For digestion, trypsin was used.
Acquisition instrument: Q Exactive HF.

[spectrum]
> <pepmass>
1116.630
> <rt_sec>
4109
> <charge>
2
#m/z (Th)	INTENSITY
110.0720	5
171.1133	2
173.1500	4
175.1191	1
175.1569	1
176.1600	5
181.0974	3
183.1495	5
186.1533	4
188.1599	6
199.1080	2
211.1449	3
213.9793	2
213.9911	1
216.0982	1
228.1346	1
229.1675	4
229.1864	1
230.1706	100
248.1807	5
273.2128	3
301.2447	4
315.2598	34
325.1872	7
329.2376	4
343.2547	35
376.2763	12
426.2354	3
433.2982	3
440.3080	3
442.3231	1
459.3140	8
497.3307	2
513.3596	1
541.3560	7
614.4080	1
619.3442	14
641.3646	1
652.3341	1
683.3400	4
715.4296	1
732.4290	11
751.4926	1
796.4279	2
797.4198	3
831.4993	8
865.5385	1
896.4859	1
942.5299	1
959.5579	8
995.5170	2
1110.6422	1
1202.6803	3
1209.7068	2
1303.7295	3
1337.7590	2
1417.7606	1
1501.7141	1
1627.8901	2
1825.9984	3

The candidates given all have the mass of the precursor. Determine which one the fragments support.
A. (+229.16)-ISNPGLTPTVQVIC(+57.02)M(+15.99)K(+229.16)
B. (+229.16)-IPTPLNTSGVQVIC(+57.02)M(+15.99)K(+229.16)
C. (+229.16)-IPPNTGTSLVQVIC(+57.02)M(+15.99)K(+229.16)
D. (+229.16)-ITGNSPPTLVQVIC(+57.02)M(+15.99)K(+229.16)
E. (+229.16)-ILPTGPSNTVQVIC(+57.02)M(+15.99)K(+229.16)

(+229.16)-IPTPLNTSGVQVIC(+57.02)M(+15.99)K(+229.16), option B.

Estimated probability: 0.99
Ion assignments: tag ion = 230.17; b1+ = 343.25; a1+ = 315.26; y3-CH4SO+ = 619.34; y1+ = 376.28; y4-CH4SO+ = 732.43; y2-CH4SO+ = 459.31; y6-CH4SO+ = 959.56; y5-CH4SO+ = 831.50; b3+ = 541.36; PLN internal = 325.19; y3+ = 683.34; TPLN internal = 426.24; y15-CH4SO+ = 1826.00; y9-CH4SO+ = 1202.68; y10-CH4SO+ = 1303.73; b2+ = 440.31; b11+ = 1337.76; y4+ = 796.43; b10+ = 1209.71; a3+ = 513.36; b6+ = 865.54; b9+ = 1110.64; b5+ = 751.49